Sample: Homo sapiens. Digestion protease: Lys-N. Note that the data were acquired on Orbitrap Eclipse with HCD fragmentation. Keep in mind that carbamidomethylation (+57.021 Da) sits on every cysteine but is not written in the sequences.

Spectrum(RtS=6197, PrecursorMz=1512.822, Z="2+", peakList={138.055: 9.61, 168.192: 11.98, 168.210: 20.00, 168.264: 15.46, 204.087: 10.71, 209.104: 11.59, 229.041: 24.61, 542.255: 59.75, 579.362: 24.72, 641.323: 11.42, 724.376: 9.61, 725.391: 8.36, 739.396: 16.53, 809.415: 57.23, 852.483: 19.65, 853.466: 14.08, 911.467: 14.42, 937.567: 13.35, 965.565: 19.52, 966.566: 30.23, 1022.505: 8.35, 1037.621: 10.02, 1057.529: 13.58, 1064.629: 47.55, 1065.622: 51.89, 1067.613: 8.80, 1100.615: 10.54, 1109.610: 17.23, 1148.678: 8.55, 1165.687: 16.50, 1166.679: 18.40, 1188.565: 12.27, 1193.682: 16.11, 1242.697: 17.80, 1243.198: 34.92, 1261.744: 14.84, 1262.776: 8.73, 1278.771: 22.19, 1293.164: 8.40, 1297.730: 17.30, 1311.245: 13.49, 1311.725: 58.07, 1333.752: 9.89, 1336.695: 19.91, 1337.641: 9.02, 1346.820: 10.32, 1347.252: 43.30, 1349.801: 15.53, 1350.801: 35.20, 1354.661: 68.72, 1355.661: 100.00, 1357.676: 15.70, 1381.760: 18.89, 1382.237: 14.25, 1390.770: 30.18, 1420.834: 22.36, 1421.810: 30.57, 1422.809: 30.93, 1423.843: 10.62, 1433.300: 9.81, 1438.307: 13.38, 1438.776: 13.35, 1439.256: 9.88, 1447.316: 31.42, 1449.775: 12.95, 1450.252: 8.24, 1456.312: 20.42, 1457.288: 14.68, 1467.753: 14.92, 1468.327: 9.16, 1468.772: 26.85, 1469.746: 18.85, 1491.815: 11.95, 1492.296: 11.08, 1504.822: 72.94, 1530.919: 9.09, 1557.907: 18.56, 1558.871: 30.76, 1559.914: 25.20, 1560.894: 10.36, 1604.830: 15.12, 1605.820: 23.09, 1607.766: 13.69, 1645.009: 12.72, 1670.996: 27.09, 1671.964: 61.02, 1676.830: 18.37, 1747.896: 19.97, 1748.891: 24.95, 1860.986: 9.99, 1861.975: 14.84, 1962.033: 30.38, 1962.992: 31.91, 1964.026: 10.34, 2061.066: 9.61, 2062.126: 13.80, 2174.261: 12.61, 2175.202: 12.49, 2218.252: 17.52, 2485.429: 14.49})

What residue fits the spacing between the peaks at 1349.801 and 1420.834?
The gap equals 71.033 and corresponds to alanine (A), which has a residue mass of 71.037.

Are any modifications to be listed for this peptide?
None to report.

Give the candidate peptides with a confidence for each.
KLLSHCLLVTLAAHLPAEFTPAVHASLD
Chance of being right: 99%

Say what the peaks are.
542.26 y5 | 641.32 y6 | 809.42 y8 | 1057.53 y10 | 1354.66 y13 | 1467.75 y14 | 1604.83 y15 | 579.36 b5 | 739.40 b6 | 852.48 b7 | 965.57 b8 | 1064.63 b9 | 1165.69 b10 | 1278.77 b11 | 1349.80 b12 | 1420.83 b13 | 1557.91 b14 | 1671.00 b15 | 1261.74 b11-NH3 | 937.57 a8 | 1355.66 y13 13C | 1605.82 y15 13C

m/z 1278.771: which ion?
The annotation at m/z 1278.771 is b11, which stands for the first 11 residues (KLLSHCLLVTL), charge 1+.

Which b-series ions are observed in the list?
b5, b6, b7, b8, b9, b10, b11, b12, b13, b14 and b15.